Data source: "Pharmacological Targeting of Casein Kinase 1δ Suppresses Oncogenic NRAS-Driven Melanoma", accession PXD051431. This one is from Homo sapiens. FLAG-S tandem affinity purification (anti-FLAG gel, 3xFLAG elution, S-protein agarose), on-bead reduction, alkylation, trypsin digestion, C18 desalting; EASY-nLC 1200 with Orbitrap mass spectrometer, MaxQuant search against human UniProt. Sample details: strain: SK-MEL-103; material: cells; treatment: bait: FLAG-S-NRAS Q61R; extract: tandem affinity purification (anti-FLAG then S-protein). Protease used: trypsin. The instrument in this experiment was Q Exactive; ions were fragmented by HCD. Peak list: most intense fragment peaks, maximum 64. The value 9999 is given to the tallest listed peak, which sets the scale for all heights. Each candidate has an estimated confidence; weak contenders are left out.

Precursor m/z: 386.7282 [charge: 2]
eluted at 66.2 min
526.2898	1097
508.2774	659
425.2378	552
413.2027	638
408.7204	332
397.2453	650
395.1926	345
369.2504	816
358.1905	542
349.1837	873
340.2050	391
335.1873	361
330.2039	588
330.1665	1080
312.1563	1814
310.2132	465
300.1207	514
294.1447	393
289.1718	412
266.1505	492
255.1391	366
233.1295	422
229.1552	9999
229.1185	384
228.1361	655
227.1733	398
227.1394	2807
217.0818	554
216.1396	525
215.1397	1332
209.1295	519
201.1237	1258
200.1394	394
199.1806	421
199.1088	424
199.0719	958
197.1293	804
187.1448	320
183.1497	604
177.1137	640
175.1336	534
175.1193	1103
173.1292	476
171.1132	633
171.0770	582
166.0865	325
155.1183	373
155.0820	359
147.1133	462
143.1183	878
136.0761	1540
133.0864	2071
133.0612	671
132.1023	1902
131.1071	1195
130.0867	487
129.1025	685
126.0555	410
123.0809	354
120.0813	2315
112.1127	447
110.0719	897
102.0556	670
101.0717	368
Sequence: TLETVPL [more likely than not, 80%]
Annotated peaks:
immonium E: 102.0556
y1: 132.1023
a2: 187.1448
b2-H2O: 197.1293
b2: 215.1397
y2: 229.1552
y3-H2O: 310.2132
int. ETV-H2O: 312.1563
int. ETV: 330.1665
b5-H2O: 526.2898